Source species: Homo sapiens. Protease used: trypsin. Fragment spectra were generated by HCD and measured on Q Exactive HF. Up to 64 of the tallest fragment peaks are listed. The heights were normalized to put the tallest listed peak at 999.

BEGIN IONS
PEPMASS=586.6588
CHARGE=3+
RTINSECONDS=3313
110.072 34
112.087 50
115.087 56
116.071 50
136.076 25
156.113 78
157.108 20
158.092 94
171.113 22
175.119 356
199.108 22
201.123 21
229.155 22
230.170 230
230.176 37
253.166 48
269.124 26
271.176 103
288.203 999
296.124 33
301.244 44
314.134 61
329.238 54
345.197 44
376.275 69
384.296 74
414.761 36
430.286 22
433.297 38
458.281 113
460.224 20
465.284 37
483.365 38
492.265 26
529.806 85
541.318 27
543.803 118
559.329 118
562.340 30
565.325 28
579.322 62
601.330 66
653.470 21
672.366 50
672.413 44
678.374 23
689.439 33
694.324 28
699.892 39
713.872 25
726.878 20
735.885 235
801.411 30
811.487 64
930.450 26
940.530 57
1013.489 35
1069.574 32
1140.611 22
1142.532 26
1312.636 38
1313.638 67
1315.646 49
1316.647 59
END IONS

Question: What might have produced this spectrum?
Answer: (tmt)-VETLREEAPTDLR, 99%

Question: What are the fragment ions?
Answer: 288.20 (y2), 175.12 (y1), 735.89 (b11²⁺), 230.17 (cleaved tag), 559.33 (b3), 543.80 (b7²⁺), 458.28 (b2), 271.18 (y2-NH3), 158.09 (y1-NH3), 601.33 (y5), 811.49 (b5-NH3), 579.32 (b8²⁺), 314.13 (int PTD), 940.53 (b6-NH3), 329.24 (b1), 672.37 (y6), 112.09 (imm(R-NH3)), 672.41 (b4), 301.24 (a1), 414.76 (b5²⁺), 296.12 (int PTD-H2O), 1069.57 (b7-NH3), 801.41 (y7), 541.32 (b3-H2O), 930.45 (y8), 678.37 (b10²⁺), 171.11 (int PT-CO), 1140.61 (b8-NH3), 430.29 (a2), 199.11 (int PT), 726.88 (b11-H2O²⁺), 157.11 (y1-H2O)

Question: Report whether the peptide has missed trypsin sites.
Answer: 1 skipped, after R5.

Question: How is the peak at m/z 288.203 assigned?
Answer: m/z 288.203 is y2: the last 2 residues (LR), charge 1+.